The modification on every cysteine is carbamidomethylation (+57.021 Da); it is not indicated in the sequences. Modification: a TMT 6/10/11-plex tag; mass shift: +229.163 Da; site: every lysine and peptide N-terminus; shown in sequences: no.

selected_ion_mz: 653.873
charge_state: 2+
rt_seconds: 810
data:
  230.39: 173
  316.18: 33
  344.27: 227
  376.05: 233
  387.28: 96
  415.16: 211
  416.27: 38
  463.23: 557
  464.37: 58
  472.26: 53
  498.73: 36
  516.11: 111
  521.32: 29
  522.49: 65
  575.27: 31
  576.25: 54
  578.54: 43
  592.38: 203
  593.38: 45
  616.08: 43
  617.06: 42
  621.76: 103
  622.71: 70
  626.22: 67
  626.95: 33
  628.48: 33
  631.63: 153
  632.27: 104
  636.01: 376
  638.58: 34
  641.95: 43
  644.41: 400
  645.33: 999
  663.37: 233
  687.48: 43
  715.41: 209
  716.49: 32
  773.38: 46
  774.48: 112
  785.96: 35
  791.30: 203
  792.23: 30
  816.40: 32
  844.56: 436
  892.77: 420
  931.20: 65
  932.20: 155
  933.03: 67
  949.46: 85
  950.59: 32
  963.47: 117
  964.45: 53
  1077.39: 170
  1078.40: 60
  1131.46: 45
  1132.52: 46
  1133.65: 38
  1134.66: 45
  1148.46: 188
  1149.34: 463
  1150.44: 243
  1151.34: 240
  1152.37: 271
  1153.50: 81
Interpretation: NATQAESK (99%)
Formula: C49[13C]8H97N13[15N]2O19 | Explained intensity: 47% | Bond coverage: 7 of 7 | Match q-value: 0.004 | Species: Mus musculus | Precursor neutral mass: 1305.731 Da
Fragment matches:
376.05,y(1)
463.23,y(2)
592.38,y(3)
663.37,y(4)
791.30,y(5)
892.77,y(6)
963.47,y(7)
344.27,b(1)
415.16,b(2)
516.11,b(3)
644.41,b(4)
715.41,b(5)
844.56,b(6)
575.27,y(3)-NH3
773.38,y(5)-H2O
774.48,y(5)-NH3
626.22,b(4)-H2O
316.18,a(1)
387.28,a(2)
816.40,a(6)
416.27,b(2) M+1
464.37,y(2) M+1
593.38,y(3) M+1
716.49,b(5) M+1
792.23,y(5) M+1
964.45,y(7) M+1

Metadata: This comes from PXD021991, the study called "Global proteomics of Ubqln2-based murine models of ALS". Species listed for the study: Homo sapiens and Mus musculus. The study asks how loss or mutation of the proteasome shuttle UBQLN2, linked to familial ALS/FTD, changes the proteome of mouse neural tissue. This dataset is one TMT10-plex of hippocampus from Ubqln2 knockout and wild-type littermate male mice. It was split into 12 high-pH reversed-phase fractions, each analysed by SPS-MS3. Experimental condition: material: hippocampus; tmt channels: Ubqln2 knockout and wild type littermates mixed; method: TMT10-plex SPS-MS3, Orbitrap Fusion; fraction: 11. Enzyme: trypsin. Precursors were fragmented using CID. MS2 resolution: low (0.5 m/z tolerance).